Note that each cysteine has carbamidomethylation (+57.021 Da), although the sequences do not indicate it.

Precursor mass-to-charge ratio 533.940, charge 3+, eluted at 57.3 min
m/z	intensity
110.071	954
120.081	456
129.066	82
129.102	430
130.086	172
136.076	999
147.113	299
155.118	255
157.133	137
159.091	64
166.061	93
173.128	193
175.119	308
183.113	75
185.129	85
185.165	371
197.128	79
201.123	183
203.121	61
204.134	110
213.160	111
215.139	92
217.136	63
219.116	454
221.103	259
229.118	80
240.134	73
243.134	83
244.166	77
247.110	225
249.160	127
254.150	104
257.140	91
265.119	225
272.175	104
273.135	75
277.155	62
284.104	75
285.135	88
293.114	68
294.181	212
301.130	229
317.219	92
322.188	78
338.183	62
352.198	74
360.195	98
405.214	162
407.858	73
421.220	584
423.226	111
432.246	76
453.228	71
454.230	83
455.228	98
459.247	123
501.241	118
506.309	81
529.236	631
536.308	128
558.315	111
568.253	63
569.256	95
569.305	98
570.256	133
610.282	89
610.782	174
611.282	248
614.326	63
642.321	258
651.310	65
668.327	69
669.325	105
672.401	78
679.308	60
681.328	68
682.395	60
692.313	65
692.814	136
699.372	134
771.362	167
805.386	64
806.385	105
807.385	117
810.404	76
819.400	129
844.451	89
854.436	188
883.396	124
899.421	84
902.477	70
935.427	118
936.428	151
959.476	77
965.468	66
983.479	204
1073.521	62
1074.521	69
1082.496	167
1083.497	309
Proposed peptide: M(ox)VLGTVEGDLHDIGK - 99%
Molecular formula: C68H114N18O24S
Theoretical neutral mass: 1598.7974 Da
Intensity explained: 23%
Cleavages seen: 9 of 14
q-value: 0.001
Neutral mass: 1598.798 Da
Stretches of unproven order: M1-V2, G4-V6, G8-L10
Peak assignments: y1 at 147.113, y2 at 204.134, y3 at 317.219, y4 at 432.246, y5 at 569.305, y8 at 854.436, y9 at 983.479, b2 at 247.110, b3 at 360.195, y1-H2O at 129.102, y1-NH3 at 130.086, y9-H2O at 965.468, b2-CH4SO at 183.113, a2 at 219.116, imm. H at 110.071

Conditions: Peptides were generated by digestion with trypsin. Fragmentation by HCD; spectra measured on Orbitrap Exploris 480.